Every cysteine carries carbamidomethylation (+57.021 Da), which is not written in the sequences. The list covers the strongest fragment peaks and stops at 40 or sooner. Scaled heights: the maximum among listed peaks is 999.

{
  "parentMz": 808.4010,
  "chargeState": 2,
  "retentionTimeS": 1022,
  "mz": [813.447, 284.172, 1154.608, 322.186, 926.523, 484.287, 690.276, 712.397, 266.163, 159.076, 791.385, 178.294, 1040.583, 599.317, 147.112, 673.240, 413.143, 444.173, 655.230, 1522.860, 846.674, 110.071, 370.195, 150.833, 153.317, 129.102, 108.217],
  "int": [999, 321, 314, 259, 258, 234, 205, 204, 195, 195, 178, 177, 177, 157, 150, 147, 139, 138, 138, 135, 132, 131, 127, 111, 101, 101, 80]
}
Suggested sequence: ASSDTNNITLDSLHK
Certainty: high
Competing matches: none
Mods: none
Theoretical neutral mass: 1614.7849 Da
Precursor error: +1.6 ppm
Matched intensity: 71%
Backbone bonds with an ion: 10 of 14
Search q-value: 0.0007
Order not shown by the fragments: A1-S2, S3-T5, S12-L13
Peaks accounted for: 110.071: H immonium; 129.102: y1-H2O; 147.112: y1; 159.076: b2; 266.163: y2-H2O; 284.172: y2; 444.173: b5-H2O; 484.287: y4; 599.317: y5; 673.240: b7-NH3; 690.276: b7; 712.397: y6; 813.447: y7; 926.523: y8; 1040.583: y9; 1154.608: y10

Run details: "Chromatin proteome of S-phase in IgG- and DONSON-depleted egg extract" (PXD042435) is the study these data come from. Sample: Xenopus laevis. Conditions of this sample: material: egg extract replicating chromatin; fraction: band 09. Proteins were digested with trypsin. Mass spectrometer: Orbitrap Fusion Lumos.